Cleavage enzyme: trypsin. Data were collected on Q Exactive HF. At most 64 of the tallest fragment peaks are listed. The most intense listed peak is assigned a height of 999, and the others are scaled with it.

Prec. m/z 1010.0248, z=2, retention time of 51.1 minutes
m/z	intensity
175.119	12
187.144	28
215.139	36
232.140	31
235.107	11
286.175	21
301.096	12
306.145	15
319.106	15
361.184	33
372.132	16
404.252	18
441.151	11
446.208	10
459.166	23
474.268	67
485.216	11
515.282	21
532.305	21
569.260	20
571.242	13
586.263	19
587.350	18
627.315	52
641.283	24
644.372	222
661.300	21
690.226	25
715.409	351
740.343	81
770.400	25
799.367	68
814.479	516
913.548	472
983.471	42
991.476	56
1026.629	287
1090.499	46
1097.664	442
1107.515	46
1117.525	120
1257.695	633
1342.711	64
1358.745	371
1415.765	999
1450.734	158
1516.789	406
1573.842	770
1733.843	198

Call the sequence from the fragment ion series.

The precursor, m/z 1010.0248 with charge state 2+, has neutral mass 2018.035 Da.

From the C-terminus, the y series, with water plus one proton (19.018) as its origin:
y1 175.119: +156.101 = R
y2 232.140: +57.021 = G
y3 361.184: +129.044 = E
y4 474.268: +113.084 = L/I
y5 587.350: +113.082 = L/I
y6 644.372: +57.022 = G
y7 715.409: +71.037 = A
y8 814.479: +99.070 = V
y9 913.548: +99.069 = V
y10 1026.629: +113.081 = L/I
y11 1097.664: +71.035 = A
y12 1257.695: +160.031 = C(+57.02)
y13 1358.745: +101.050 = T
y14 1415.765: +57.020 = G
y16 1573.842: +158.077 = a mass that would fit A + S, or G + T
MH+ exceeds the last y ion by 445.20, corresponding to a gap of unknown composition

Starting from a proton (1.007), the b series reads from the N-terminus:
b2 215.139: +214.132 = a mass that would fit L/I + T
b3 286.175: +71.036 = A
b4 446.208: +160.033 = C(+57.02)
b 661.300: +215.092 = a mass that would fit N + T, or Q + S

Result: [214.132]AC[Carbamidomethyl][158.077]GTC[Carbamidomethyl]ALVVAGLLEGR, incomplete where a mass is shown. Mass does not tell L from I, so L stands for either.

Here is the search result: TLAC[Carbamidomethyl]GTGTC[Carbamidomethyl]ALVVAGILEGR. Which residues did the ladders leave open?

TL weighs 214.132, for the gap of 214.132.
GT weighs 158.069, for the gap of 158.077.
Its calculated mass is 2018.029 Da, and the precursor gives 2018.035.

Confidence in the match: 99%
Peak identities:
ion	m/z
y1	175.119
a2	187.144
b2	215.139
y2	232.140
b3	286.175
int. C[Carbamidomethyl]GT-H2O	301.096
int. C[Carbamidomethyl]GT	319.106
y3	361.184
b4	446.208
y4	474.268
b5-H2O	485.216
b6-H2O	586.263
y5	587.350
y6	644.372
b7	661.300
y7	715.409
y8	814.479
y9	913.548
y10	1026.629
y11	1097.664
y12	1257.695
y13	1358.745
y14	1415.765
y16	1573.842
y17	1733.843